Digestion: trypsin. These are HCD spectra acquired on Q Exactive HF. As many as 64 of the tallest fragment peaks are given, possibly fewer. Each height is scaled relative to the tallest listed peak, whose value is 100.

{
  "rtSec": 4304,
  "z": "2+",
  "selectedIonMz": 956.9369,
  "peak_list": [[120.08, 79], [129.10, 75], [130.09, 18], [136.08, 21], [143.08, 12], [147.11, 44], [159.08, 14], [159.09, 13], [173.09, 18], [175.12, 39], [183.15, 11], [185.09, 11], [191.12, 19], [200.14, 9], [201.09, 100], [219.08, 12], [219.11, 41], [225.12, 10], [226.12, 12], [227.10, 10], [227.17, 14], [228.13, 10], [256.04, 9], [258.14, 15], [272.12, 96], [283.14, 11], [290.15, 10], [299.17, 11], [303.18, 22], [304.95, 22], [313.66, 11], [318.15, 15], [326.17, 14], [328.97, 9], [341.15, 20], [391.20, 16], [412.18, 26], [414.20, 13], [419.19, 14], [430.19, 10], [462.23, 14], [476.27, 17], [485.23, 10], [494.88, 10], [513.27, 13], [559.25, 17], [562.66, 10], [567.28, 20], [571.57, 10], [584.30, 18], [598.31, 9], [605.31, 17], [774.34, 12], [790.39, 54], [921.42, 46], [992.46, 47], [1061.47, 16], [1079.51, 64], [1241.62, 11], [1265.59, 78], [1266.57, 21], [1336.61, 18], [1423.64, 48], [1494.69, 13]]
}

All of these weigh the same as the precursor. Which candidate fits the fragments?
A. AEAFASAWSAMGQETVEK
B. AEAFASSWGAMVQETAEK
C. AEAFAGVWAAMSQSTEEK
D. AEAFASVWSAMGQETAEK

Select A (AEAFASAWSAMGQETVEK). Match counts for b and y ions: 14 for A, 8 for B, 7 for C and 8 for D.

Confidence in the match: almost certain, 99%
Marked peaks:
  201.09 b2
  272.12 b3
  120.08 imm(F)
  1265.59 y11
  129.10 y1-H2O
  1079.51 y10
  790.39 y7
  1423.64 y13
  992.46 b10
  921.42 b9
  147.11 y1
  219.11 int. AF
  191.12 int. AF-CO
  173.09 a2
  1336.61 y12
  130.09 y1-NH3
  559.25 b6-H2O
  476.27 y4
  605.31 y5
  391.20 a4
  258.14 y2-H2O
  159.08 int. AS
  419.19 b4
  159.09 imm(W)
  1494.69 y14
  290.15 int. AFA